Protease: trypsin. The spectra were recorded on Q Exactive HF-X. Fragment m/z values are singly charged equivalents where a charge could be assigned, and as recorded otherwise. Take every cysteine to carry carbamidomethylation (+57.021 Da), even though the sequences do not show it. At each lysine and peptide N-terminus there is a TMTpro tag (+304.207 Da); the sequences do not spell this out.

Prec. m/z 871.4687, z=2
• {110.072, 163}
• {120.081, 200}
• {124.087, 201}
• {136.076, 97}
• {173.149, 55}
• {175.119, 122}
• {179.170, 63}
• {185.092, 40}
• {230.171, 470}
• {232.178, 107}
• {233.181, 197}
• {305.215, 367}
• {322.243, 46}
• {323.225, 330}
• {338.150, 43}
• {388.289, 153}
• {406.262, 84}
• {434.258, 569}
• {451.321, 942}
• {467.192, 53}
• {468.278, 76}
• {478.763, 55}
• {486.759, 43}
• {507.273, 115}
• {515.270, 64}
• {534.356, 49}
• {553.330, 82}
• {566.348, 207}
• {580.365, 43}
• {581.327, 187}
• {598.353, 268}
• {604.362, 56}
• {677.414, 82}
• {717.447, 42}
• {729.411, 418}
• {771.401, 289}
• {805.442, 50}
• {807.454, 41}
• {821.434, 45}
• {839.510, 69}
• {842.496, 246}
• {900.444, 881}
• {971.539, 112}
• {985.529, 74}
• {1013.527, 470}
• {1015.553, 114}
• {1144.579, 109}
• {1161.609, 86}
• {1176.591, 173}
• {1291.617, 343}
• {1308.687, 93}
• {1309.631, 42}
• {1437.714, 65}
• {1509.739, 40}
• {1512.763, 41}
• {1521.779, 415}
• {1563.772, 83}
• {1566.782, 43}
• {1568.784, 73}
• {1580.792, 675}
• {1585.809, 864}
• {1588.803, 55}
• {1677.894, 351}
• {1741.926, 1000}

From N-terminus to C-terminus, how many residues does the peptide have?
The peptide has 8 residues.

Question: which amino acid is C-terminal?
Lysine, i.e. K.

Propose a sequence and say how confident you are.
EFW[Trp->Kynurenin]EIYDK
Reliability: probable

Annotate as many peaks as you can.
[(451.321, "y1"), (566.348, "y2"), (729.411, "y3"), (842.496, "y4"), (971.539, "y5"), (1161.609, "y6"), (1308.687, "y7"), (434.258, "b1"), (581.327, "b2"), (771.401, "b3"), (900.444, "b4"), (1013.527, "b5"), (1176.591, "b6"), (1291.617, "b7"), (1144.579, "y6-17"), (406.262, "a1"), (553.330, "a2"), (985.529, "a5"), (1741.926, "prec"), (338.150, "int. FW[Trp->Kynurenin]"), (467.192, "int. FW[Trp->Kynurenin]E"), (120.081, "imm(F)"), (136.076, "imm(Y)"), (305.215, "cleaved tag")]

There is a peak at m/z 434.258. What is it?
The annotation at m/z 434.258 is b1, which stands for the first residue (E), charge 1+.

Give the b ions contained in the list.
b1, b2, b3, b4, b5, b6 and b7.

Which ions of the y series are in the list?
y1, y2, y3, y4, y5, y6 and y7.

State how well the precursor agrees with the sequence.
+0.5 ppm, based on a calculated m/z of 871.4683.